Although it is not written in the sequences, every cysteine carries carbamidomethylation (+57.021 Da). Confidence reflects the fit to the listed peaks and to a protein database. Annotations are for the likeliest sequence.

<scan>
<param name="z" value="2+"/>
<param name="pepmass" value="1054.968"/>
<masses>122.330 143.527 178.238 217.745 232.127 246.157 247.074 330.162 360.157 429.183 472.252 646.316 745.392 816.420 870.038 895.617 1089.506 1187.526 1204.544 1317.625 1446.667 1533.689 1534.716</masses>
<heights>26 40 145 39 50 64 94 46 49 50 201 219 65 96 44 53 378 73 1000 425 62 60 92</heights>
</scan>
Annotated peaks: 1204.54 y12; 1317.63 y13; 1089.51 y11; 646.32 y6; 472.25 y4; 816.42 y8; 247.07 b2; 1187.53 y12-NH3; 745.39 y7; 246.16 y2; 1446.67 y14; 1533.69 y15; 429.18 b4-H2O; 360.16 b3
Proposed peptides:
1) MDISESEIN(deam)GSEAVSSPEAR [0.99]
PTMs: deamidation on N9
Molecular formula: C84H137N23O38S
Theoretical neutral mass: 2107.9216 Da
Intensity explained: 84%
Cleavages seen: 12 of 19
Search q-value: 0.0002
Species: Trichoplusia ni
Precursor neutral mass: 2107.921 Da
Order not fixed by the main ion series: M1-D2, S4-E5, G10-E12, P17-E18, A19-R20

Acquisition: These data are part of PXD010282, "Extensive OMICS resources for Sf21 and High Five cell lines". Species in the dataset: Spodoptera frugiperda and Trichoplusia ni. The sample: strain: High Five; material: cells; extract: tryptic peptides, high pH reversed-phase prefractionated; method: MaxQuant Andromeda peak list, HCD FTMS. Proteolytic enzyme: trypsin. These are deconvoluted peaks, so an ion of higher charge, the precursor included, can appear at its 1+ m/z.